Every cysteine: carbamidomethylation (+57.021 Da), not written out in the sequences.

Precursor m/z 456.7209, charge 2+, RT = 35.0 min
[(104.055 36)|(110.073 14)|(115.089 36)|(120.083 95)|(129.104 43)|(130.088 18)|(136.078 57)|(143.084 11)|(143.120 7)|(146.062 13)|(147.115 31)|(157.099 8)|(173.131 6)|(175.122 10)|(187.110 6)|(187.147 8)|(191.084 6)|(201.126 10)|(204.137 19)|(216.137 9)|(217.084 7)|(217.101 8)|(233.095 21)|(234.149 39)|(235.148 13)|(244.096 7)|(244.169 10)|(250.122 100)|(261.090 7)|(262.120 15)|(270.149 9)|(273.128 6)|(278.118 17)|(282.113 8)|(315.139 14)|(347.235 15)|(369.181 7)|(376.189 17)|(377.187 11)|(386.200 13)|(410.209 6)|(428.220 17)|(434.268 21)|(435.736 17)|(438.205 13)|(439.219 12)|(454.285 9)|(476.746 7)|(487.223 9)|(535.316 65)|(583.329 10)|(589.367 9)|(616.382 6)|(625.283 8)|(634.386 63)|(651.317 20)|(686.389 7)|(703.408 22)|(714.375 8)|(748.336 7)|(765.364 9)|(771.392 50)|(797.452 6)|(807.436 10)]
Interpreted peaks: y1 (147.115); y2 (204.137); y4 (376.189); y6 (651.317); y7 (765.364); b2 (262.120); y1-H2O (129.104); y1-NH3 (130.088); y2-NH3 (187.110); y5-NH3 (487.223); y7-NH3 (748.336); Imm-F (120.083)
Best match: FNFQGN[+0.9840]GK (prob. 98%)
Modifications: deamidation on N6 | Formula: C41H57N11O13 | Mass error: +14.8 ppm | Explained intensity: 24% | Protein match: Dihydrolipoyl dehydrogenase (lpdA, A0A1D2L484) | Position in protein: 393-400 | Organism: Brochothrix thermosphacta | Residues whose order the peaks leave open: F3-Q4, G5-N6

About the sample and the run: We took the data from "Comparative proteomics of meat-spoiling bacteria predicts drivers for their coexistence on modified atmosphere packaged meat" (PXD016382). The sample: material: bacterial cells; medium: meat simulation medium; time: exponential growth phase. Cleavage enzyme: trypsin. How were the spectra acquired? On Q Exactive HF-X, using HCD.